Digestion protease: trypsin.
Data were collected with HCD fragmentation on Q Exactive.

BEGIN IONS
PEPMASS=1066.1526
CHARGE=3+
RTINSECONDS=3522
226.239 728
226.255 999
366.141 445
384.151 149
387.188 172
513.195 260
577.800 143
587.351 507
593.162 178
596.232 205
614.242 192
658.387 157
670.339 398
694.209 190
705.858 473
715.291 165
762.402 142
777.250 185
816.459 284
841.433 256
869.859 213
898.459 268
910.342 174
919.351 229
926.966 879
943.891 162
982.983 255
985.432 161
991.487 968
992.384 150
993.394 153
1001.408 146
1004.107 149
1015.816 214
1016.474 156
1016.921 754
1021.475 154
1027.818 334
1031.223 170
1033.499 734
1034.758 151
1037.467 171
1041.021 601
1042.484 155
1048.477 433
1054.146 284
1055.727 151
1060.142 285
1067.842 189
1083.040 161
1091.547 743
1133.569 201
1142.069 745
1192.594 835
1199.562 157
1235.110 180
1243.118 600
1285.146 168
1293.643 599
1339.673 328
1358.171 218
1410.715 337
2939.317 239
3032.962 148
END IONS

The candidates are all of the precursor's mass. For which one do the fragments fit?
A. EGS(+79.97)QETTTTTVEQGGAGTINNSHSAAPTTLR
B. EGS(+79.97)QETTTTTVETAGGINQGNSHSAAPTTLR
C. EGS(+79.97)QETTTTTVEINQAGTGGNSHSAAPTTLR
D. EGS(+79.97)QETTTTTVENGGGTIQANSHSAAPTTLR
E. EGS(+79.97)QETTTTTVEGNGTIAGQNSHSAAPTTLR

E; EGS(+79.97)QETTTTTVEGNGTIAGQNSHSAAPTTLR. b and y ions that find a matching peak: 13 for A, 15 for B, 13 for C, 14 for D and 20 for E.

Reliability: 99%
Interpreted peaks: {"b4-H3PO4": 384.151, "internal TVEG": 387.188, "b5-H3PO4": 513.195, "y11^2+": 577.800, "y5": 587.351, "b5-H2O": 593.162, "b6-H3PO4": 614.242, "y6": 658.387, "y13^2+": 670.339, "b6-H2O": 694.209, "y14^2+": 705.858, "b7-H3PO4": 715.291, "y15^2+": 762.402, "y8": 816.459, "y17^2+": 841.433, "y18^2+": 898.459, "y19^2+": 926.966, "y20-NH3^2+": 982.983, "y20^2+": 991.487, "p-H3PO4^3+": 1033.499, "y21^2+": 1041.021, "p-H2O^3+": 1060.142, "y22-NH3^2+": 1083.040, "y22^2+": 1091.547, "y23^2+": 1142.069, "y24^2+": 1192.594, "y25^2+": 1243.118, "y26^2+": 1293.643, "y13": 1339.673, "y27^2+": 1358.171, "y14": 1410.715}